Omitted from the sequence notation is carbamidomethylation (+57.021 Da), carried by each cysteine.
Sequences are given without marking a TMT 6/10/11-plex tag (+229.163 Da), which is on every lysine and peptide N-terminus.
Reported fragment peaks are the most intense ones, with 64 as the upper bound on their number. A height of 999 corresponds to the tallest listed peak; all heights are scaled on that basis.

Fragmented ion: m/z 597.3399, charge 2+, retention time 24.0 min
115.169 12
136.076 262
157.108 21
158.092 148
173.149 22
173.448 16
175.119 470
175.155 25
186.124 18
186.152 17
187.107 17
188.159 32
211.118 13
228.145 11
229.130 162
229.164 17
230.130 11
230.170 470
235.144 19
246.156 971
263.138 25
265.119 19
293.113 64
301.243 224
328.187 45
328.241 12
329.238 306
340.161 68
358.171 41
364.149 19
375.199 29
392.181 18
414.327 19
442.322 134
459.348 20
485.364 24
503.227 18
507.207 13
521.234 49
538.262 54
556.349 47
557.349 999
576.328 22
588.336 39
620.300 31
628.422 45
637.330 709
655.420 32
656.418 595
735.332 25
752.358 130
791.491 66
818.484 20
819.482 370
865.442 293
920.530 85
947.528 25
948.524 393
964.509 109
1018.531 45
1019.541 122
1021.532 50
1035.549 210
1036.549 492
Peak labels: 175.119 y1 +R, 246.156 y2 +A, 375.199 y3 +E, 538.262 y4 +Y, 637.330 y5 +V, 752.358 y6 +D, 865.442 y7 +L, 329.238 b1 +V, 442.322 b2 +L, 557.349 b3 +D, 656.418 b4 +V, 819.482 b5 +Y, 948.524 b6 +E, 157.108 y1-H2O, 158.092 y1-NH3, 228.145 y2-H2O, 229.130 y2-NH3, 358.171 y3-NH3, 521.234 y4-NH3, 620.300 y5-NH3, 735.332 y6-NH3, 301.243 a1, 414.327 a2, 628.422 a4, 791.491 a5, 920.530 a6, 588.336 prec-H2O++, 235.144 int. VY-CO, 263.138 int. VY, 265.119 int. YE-CO, 293.113 int. YE, 328.187 int. LDV, 364.149 int. YEA, 392.181 int. VYE, 507.207 int. DVYE, 136.076 immonium Y, 230.170 cleaved tag
Rank 1: VLDVYEAR
Probability: 0.99
Formula: C51[13C]4H89N12[15N]O16
Precursor error: -0.2 ppm
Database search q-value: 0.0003
Order not shown by the fragments: none

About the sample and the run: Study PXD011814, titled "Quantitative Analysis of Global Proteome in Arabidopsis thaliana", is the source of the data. Sample from Arabidopsis thaliana. Conditions of this sample: material: seedling. The protease here was trypsin. Instrument: Q Exactive; fragmentation: HCD.